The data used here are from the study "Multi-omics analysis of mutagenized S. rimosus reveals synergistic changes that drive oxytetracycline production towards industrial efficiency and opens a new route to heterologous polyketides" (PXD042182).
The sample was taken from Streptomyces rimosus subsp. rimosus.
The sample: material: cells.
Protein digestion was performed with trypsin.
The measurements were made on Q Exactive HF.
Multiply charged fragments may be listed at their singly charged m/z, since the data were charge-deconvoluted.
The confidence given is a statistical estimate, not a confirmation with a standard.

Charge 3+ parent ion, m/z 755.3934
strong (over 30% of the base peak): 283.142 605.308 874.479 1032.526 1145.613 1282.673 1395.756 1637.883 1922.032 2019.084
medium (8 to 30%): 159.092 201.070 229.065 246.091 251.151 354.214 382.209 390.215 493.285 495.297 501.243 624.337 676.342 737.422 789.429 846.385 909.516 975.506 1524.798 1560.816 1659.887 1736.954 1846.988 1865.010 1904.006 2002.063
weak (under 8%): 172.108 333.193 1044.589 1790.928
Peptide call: MNPGQVLEIHLGWLASQGWK (0.99)
PTMs: none
Calculated monoisotopic mass: 2263.1572 Da
Error: +0.5 ppm
Share of listed intensity explained: 82%
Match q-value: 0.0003
Protein match: DNA-directed RNA polymerase subunit beta (rpoB, A0ABY3Z409)
Location: 912-931
Neutral mass: 2263.158 Da
Fragment annotation:
- 159.09: immonium W
- 229.07: b2-17
- 246.09: b2
- 251.15: IH internal
- 283.14: PGQ internal
- 333.19: y2
- 382.21: PGQV internal
- 390.22: y3
- 495.30: PGQVL internal
- 501.24: y4-17
- 605.31: y5
- 624.34: PGQVLE internal
- 676.34: y6
- 789.43: y7
- 975.51: y8
- 1032.53: y9
- 1145.61: y10
- 1282.67: y11
- 1395.76: y12
- 1524.80: y13
- 1637.88: y14
- 1736.95: y15
- 1846.99: y16-18
- 1865.01: y16
- 1904.01: y17-18
- 1922.03: y17
- 2002.06: y18-17
- 2019.08: y18